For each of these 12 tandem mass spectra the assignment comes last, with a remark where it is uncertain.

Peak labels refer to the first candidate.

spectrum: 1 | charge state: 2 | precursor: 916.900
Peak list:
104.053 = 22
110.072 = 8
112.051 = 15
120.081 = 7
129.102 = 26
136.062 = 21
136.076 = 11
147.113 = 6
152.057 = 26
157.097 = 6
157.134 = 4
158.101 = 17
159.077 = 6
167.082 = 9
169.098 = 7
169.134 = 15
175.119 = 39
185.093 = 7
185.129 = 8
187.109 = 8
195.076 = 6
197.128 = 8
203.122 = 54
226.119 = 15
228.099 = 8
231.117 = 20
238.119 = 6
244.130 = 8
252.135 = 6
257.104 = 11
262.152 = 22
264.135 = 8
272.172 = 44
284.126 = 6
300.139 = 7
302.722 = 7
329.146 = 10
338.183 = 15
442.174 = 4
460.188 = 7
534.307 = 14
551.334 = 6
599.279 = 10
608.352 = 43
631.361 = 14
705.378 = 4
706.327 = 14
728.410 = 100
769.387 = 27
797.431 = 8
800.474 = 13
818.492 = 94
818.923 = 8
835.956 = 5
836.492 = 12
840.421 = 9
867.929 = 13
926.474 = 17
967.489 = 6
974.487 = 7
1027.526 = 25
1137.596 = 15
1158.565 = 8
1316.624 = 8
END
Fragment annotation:
- y1, 175.119
- y2, 338.183
- y4, 534.307
- y5, 631.361
- y6, 728.410
- b2, 231.117
- y7-H3PO4, 797.431
- y8-H3PO4, 926.474
- y9-H3PO4, 1027.526
- y10-H3PO4, 1158.565
- y12-H3PO4, 1316.624
- b3-H2O, 300.139
- a2, 203.122
- imm. M, 104.053
- imm. Y, 136.076
Candidate peptides:
1. MVSTGTMTES(ph)PPPVYR: confident
Protein match: non-specific serine/threonine protein kinase (stk-38, Q7SBC1)
Position in protein: 564-579
Species: Neurospora crassa
Precursor neutral mass: 1831.785 Da

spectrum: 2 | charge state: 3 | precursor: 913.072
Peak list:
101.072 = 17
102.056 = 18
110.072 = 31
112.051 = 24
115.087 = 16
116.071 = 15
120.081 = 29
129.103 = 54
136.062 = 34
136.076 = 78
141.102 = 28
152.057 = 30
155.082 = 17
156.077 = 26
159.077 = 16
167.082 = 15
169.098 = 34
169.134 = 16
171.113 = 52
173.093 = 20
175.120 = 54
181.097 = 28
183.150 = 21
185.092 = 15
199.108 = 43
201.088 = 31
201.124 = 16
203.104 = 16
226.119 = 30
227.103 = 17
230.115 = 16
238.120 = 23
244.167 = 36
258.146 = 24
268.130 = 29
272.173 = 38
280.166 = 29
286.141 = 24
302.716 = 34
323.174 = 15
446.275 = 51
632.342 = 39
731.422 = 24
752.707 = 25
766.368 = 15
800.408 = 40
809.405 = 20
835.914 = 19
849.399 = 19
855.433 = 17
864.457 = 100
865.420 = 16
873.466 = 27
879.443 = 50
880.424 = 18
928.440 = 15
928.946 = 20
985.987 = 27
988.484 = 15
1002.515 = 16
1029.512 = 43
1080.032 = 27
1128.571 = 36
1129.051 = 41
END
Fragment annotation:
- y1, 175.120
- y4, 446.275
- y6, 632.342
- y13++, 766.368
- b3, 286.141
- y15-H3PO4++, 849.399
- y17-H3PO4++, 928.440
- b3-H2O, 268.130
- a3, 258.146
- p-H3PO4+++, 880.424
- imm. H, 110.072
- y17-H3PO4++ isotope, 928.946
Candidate peptides:
1. DGLPTSGGVSAPS(ph)RPNS(ph)IHDADAISR: possible
2. DGLPTSGGVS(ph)APSRPNS(ph)IHDADAISR: unlikely
3. DGLPTSGGVS(ph)APS(ph)RPNSIHDADAISR: unlikely
The site of the modification is ambiguous.
Precursor neutral mass: 2736.194 Da

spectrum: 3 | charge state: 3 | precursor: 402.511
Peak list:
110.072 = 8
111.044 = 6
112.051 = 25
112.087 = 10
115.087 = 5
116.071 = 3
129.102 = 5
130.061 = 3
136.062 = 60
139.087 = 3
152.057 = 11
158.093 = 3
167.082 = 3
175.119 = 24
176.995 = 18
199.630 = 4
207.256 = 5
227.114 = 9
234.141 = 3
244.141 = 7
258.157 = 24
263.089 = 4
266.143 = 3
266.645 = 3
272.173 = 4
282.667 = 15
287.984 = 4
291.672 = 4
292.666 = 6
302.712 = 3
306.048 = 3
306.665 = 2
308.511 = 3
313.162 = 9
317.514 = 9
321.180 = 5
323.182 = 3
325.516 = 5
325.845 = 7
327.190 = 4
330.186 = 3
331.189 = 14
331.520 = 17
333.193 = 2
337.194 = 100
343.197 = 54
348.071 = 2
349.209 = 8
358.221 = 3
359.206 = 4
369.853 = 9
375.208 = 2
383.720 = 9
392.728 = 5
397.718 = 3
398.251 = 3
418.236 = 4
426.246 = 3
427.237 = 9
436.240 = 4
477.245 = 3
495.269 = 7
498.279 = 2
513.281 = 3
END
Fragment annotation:
- y1, 175.119
- y4++, 258.157
- b2, 244.141
- y1-NH3, 158.093
- y4-NH3, 498.279
- y5-H3PO4++, 292.666
- y6-H3PO4++, 349.209
- b2-NH3, 227.114
- b3-H3PO4, 313.162
- b4-H3PO4, 426.246
- p-H3PO4+++, 369.853
- imm. R-NH3, 112.087
Candidate peptides:
1. SRS(ph)IS(ph)PSRR: probable
2. S(ph)RSIS(ph)PSRR: unlikely
The site of the modification is ambiguous.
Protein match: RRM domain-containing protein (NCU07421, Q7S1F3)
Position in protein: 201-209
Species: Neurospora crassa
Precursor neutral mass: 1204.511 Da

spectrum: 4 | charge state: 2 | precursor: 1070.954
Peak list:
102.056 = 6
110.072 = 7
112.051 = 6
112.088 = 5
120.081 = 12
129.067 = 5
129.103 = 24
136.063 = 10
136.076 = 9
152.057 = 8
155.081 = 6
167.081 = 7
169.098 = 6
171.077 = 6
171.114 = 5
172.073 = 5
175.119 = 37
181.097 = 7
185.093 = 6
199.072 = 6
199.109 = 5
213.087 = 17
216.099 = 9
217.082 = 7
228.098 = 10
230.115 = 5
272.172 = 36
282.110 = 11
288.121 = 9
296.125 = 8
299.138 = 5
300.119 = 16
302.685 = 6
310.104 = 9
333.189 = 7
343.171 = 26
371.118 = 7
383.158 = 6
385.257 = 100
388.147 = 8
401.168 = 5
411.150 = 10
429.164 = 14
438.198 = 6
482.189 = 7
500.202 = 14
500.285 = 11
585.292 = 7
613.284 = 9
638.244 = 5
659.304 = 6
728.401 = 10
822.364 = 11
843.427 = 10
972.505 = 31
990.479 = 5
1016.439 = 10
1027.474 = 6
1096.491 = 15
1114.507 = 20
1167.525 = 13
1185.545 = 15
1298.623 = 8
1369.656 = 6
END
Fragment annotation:
- y1, 175.119
- y3, 385.257
- y4, 500.285
- y6, 728.401
- y7, 843.427
- b11, 1016.439
- y9-H3PO4, 1027.474
- y10-H3PO4, 1114.507
- y11-H3PO4, 1185.545
- y12-H3PO4, 1298.623
- y13-H3PO4, 1369.656
- b3-H2O, 228.098
- internal PDS-H2O, 282.110
- internal SEA, 288.121
- internal PDS, 300.119
- internal STPD, 401.168
- internal PDSE, 429.164
- internal PDSEA, 500.202
- internal PDSEAL, 613.284
- imm. E, 102.056
- imm. R-NH3, 112.088
Candidate peptides:
1. GSTPDSEALASS(ph)DDEVDPLR: likely
2. GSTPDSEALAS(ph)SDDEVDPLR: unlikely
The site of the modification is ambiguous.
Protein match: PSP1 domain-containing protein (NCU01777, Q1K5Q2)
Position in protein: 37-56
Species: Neurospora crassa
Precursor neutral mass: 2139.893 Da

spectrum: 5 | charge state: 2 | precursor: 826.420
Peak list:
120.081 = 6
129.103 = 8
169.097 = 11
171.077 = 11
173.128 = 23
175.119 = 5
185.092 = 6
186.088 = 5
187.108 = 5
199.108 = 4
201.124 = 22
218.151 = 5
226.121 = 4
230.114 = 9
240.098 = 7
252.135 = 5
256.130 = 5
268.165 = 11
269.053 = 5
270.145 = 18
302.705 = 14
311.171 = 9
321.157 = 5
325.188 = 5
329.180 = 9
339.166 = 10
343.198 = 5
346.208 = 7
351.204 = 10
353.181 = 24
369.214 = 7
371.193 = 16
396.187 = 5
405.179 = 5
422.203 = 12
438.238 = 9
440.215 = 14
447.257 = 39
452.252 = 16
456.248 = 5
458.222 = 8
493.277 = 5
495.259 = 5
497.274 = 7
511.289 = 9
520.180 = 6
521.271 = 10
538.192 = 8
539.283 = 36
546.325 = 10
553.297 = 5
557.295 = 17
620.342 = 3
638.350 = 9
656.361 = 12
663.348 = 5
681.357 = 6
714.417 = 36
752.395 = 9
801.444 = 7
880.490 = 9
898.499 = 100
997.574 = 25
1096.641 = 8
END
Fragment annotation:
- y2, 218.151
- y3, 346.208
- y4, 447.257
- y5, 546.325
- y7, 714.417
- y8, 801.444
- y9, 898.499
- y10, 997.574
- y11, 1096.641
- b2, 201.124
- y1-H2O, 129.103
- y3-NH3, 329.180
- y9-H2O, 880.490
- b3-H3PO4, 270.145
- b4-H3PO4, 371.193
- b5-H3PO4, 458.222
- b5-H2O, 538.192
- b6-H3PO4, 557.295
- b7-H3PO4, 656.361
- a2, 173.128
- internal PA, 169.097
- internal PS, 185.092
- internal SV, 187.108
- internal TQ, 230.114
- internal SPA, 256.130
- internal PAV, 268.165
- internal S(ph)T, 269.053
- internal PSPA, 353.181
- internal PAVT, 369.214
- internal PSPAV, 452.252
- internal PAVTQ, 497.274
- internal PSPAVT, 553.297
Candidate peptides:
1. SLS(ph)TSVVPSPAVTQAK: possible
2. SLSTS(ph)VVPSPAVTQAK: unlikely
3. SLST(ph)SVVPSPAVTQAK: unlikely
The site of the modification is ambiguous.
Protein match: Bromo domain-containing protein (NCU02078, Q7SEY6)
Position in protein: 487-502
Species: Neurospora crassa
Precursor neutral mass: 1650.825 Da

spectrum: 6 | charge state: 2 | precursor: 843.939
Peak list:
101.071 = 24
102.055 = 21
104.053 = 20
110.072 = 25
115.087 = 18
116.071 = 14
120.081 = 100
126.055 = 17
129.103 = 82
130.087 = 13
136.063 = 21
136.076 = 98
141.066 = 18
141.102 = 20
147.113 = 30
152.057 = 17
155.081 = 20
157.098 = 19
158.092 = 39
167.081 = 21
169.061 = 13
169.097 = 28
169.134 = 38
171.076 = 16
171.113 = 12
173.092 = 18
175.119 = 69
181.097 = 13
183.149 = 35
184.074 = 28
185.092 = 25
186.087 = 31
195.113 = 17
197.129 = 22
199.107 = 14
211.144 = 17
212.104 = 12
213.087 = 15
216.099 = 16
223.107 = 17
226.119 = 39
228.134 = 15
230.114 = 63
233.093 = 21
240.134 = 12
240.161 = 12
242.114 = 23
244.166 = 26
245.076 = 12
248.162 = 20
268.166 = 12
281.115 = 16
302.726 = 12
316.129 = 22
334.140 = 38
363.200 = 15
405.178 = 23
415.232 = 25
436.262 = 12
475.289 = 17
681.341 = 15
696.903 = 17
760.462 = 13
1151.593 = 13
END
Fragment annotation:
- y1, 147.113
- y2, 248.162
- y4, 475.289
- y7, 760.462
- y10, 1151.593
- y1-H2O, 129.103
- y1-NH3, 130.087
- b2-H2O, 233.093
- b3-H2O, 334.140
- b4-H2O, 405.178
- a2, 223.107
- imm. Y, 136.076
Candidate peptides:
1. YSTAINNYTALNLTK: probable
Protein match: Adenylosuccinate synthetase (NCU09789, Q7S604)
Position in protein: 314-328
Species: Neurospora crassa
Precursor neutral mass: 1685.863 Da

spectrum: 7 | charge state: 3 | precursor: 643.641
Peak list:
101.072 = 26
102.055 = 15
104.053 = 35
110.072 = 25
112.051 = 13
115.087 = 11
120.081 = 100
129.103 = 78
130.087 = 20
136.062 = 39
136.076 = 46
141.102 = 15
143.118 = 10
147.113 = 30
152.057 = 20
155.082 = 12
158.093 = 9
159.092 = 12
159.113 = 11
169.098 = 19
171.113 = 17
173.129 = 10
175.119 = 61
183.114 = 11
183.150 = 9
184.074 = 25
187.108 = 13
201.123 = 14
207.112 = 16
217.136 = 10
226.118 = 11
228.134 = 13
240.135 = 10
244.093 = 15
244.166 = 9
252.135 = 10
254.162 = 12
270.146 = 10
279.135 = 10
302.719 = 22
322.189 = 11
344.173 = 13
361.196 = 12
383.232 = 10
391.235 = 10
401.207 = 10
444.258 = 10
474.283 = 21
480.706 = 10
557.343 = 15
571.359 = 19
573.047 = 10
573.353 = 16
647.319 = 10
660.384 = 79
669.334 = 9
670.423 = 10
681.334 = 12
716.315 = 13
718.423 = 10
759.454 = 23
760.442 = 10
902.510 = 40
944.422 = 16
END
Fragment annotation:
- y1, 175.119
- y2, 361.196
- y3, 474.283
- y4, 573.353
- y5, 660.384
- y6, 759.454
- y7++, 444.258
- y1-NH3, 158.093
- y2-NH3, 344.173
- b7-H3PO4, 716.315
- b9-H3PO4, 944.422
- imm. Q, 101.072
- imm. M, 104.053
- imm. W, 159.092
Candidate peptides:
1. GSMSRQS(ph)IDQVSVLWR: possible
2. GS(ph)MSRQSIDQVSVLWR: unlikely
3. GSMS(ph)RQSIDQVSVLWR: unlikely
The site of the modification is ambiguous.
Protein match: Vacuolar amino acid transporter 1 (NCU06231, Q7SBS4)
Position in protein: 231-246
Species: Neurospora crassa
Precursor neutral mass: 1927.901 Da

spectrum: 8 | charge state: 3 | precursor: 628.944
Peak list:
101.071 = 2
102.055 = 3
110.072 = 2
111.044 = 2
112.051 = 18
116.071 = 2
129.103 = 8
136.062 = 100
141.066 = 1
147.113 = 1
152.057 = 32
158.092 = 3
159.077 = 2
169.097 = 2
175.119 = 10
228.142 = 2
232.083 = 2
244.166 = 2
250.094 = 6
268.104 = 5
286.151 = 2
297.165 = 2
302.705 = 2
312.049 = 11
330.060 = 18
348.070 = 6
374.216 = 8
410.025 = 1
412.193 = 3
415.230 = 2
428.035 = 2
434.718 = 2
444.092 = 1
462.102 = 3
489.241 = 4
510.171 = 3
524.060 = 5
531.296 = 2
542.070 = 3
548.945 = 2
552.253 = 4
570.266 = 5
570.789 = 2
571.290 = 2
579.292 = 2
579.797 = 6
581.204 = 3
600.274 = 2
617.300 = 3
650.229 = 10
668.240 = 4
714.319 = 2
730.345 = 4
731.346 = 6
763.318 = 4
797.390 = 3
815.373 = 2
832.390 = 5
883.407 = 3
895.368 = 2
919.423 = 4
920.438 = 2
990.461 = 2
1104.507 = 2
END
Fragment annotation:
- y1, 175.119
- y3, 374.216
- y4, 489.241
- y5, 617.300
- y6, 731.346
- y7, 832.390
- y8, 919.423
- y9, 990.461
- y10, 1104.507
- b4, 510.171
- b5, 581.204
- b6, 668.240
- b8, 895.368
- y1-NH3, 158.092
- y2-NH3, 286.151
- y5-NH3, 600.274
- y6-NH3, 714.319
- b3-H3PO4, 297.165
- b4-H3PO4, 412.193
- b6-H3PO4, 570.266
- b6-H2O, 650.229
- b7-H2O, 763.318
- b8-H3PO4, 797.390
- b9-H3PO4++, 434.718
- imm. Q, 101.071
Candidate peptides:
1. RAS(ph)DASINASTNQDAQR: confident
Protein match: DUF8035 domain-containing protein (NCU09502, Q7S1G9)
Position in protein: 570-586
Species: Neurospora crassa
Precursor neutral mass: 1883.810 Da

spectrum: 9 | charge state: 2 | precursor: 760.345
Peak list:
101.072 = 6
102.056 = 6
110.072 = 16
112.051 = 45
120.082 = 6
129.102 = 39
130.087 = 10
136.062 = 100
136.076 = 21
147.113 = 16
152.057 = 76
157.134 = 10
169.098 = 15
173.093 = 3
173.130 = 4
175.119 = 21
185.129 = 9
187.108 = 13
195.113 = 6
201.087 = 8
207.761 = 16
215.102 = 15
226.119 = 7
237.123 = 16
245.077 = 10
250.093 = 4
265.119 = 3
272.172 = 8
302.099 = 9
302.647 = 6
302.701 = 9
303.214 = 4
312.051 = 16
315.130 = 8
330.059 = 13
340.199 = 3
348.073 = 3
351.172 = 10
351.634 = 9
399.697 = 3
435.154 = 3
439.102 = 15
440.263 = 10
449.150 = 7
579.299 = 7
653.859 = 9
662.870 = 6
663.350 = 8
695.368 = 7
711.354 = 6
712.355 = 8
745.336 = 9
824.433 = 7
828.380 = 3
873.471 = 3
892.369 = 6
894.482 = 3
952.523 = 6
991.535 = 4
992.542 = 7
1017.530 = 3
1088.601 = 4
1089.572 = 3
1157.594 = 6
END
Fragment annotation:
- y1, 175.119
- y2, 303.214
- y8, 873.471
- y10, 1017.530
- b2, 265.119
- y12-H3PO4, 1157.594
- y12-H3PO4++, 579.299
- a2, 237.123
- p-H3PO4++, 711.354
- imm. E, 102.056
- imm. Y, 136.076
Candidate peptides:
1. TYT(ph)GGSIGAAEEKR: probable
Protein match: PAP2 domain-containing protein (NCU02755, Q7SCX9)
Position in protein: 309-322
Species: Neurospora crassa
Precursor neutral mass: 1518.675 Da

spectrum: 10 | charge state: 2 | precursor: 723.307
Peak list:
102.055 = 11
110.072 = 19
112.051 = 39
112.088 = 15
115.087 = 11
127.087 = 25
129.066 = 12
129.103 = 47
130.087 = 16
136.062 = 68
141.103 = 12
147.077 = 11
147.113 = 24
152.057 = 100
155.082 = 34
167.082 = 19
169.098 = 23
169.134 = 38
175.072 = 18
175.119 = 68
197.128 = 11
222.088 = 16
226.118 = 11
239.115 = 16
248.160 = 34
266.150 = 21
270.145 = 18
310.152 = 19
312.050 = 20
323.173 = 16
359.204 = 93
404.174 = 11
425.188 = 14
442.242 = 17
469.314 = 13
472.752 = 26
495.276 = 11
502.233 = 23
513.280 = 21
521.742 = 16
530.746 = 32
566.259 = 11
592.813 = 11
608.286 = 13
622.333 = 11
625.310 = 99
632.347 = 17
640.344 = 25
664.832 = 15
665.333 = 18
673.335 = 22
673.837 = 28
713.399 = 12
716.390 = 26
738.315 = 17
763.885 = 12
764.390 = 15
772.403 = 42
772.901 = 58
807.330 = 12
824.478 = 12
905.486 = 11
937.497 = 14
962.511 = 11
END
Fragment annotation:
- y1, 175.119
- y3, 359.204
- y6, 738.315
- b2, 175.072
- y4-H3PO4, 442.242
- y6-H3PO4, 640.344
- y7-H3PO4, 807.330
- y7-H3PO4++, 404.174
- y9-H3PO4++, 502.233
- y10-H3PO4++, 530.746
- b3-H2O, 270.145
- a2, 147.077
- imm. R-NH3, 112.088
Candidate peptides:
1. SSIGPVS(ph)PTT(ph)PSR: probable
Protein match: Involucrin repeat protein (NCU02793, V5IRA6)
Position in protein: 10095-10107
Species: Neurospora crassa
Precursor neutral mass: 1444.599 Da

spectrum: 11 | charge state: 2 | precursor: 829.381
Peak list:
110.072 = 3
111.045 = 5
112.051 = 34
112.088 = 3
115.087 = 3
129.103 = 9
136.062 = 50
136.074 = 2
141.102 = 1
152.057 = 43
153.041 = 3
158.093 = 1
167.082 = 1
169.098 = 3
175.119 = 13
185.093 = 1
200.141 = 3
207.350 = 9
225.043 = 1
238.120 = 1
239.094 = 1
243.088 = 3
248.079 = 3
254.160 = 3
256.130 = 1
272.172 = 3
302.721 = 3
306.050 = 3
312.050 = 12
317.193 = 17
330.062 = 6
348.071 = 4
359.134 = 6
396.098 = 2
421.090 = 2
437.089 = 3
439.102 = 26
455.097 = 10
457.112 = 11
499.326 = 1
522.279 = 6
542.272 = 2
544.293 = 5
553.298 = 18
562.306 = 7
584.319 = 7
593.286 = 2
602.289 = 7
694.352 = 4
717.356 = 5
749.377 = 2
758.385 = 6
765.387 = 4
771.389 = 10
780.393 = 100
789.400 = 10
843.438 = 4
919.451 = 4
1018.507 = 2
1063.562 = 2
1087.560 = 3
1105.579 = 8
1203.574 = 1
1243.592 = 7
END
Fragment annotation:
- y1, 175.119
- y3, 317.193
- y7, 717.356
- y9, 919.451
- y10, 1018.507
- y1-NH3, 158.093
- y6-H2O, 602.289
- b6-H3PO4, 542.272
- b9-H3PO4, 843.438
- b13-H3PO4, 1243.592
- p-H3PO4++, 780.393
- imm. R-NH3, 112.088
Candidate peptides:
1. S(ph)ASRASVTTPTSDAAR: possible
2. SASRAS(ph)VTTPTSDAAR: unlikely
3. SAS(ph)RASVTTPTSDAAR: unlikely
The site of the modification is ambiguous.
Protein match: ELK domain-containing protein (NCU04826, Q7S6K9)
Position in protein: 254-269
Species: Neurospora crassa
Precursor neutral mass: 1656.747 Da

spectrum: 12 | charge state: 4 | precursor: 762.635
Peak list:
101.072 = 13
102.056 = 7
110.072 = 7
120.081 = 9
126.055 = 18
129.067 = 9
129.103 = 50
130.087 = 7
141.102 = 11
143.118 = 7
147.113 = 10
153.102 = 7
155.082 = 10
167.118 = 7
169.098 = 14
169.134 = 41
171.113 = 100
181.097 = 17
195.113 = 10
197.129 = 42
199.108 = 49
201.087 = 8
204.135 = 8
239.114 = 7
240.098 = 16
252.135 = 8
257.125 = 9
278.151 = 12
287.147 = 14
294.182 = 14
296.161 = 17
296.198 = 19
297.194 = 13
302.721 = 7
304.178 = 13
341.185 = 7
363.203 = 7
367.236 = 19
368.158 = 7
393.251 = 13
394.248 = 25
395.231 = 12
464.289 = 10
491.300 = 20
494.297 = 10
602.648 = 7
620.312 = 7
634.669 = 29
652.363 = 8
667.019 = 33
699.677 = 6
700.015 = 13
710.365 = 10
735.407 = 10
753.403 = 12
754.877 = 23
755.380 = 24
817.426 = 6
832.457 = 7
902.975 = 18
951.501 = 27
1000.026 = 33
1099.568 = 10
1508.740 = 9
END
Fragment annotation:
- y1, 147.113
- y2, 204.135
- y20+++, 699.677
- b2, 199.108
- b3, 296.161
- b4, 395.231
- b5, 494.297
- b7, 652.363
- y1-H2O, 129.103
- y1-NH3, 130.087
- y12-H3PO4++, 620.312
- y15-H3PO4, 1508.740
- y15-H3PO4++, 754.877
- y18-H3PO4++, 902.975
- y20-H3PO4++, 1000.026
- b2-H2O, 181.097
- b3-H2O, 278.151
- b8-H2O, 735.407
- b9-H2O, 832.457
- a2, 171.113
- a4, 367.236
- internal PPV, 294.182
- internal PVV, 296.198
- internal PAK, 297.194
- internal PPPA, 363.203
- internal PPVV, 393.251
- internal PPAK, 394.248
- internal PPVVA, 464.289
- internal PPPAK, 491.300
- imm. E, 102.056
- imm. H, 110.072
- y20+++ isotope, 700.015
- y15-H3PO4++ isotope, 755.380
Candidate peptides:
1. TPPVVASTPTPPPAKPTAPS(ph)HGRTESTTGK: possible
2. TPPVVASTPTPPPAKPTAPSHGRTES(ph)TTGK: unlikely
3. TPPVVASTPTPPPAKPTAPSHGRT(ph)ESTTGK: unlikely
4. TPPVVASTPTPPPAKPTAPSHGRTEST(ph)TGK: unlikely
The site of the modification is ambiguous.
Precursor neutral mass: 3046.511 Da

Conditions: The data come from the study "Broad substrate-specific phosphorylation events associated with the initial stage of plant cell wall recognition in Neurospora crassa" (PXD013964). Source organism: Neurospora crassa. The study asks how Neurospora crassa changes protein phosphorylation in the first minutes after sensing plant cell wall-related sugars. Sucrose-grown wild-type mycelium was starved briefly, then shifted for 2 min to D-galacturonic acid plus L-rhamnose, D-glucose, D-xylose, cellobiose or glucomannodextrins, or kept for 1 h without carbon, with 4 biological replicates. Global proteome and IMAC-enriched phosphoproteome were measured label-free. enzyme=trypsin. These spectra were measured on Q Exactive.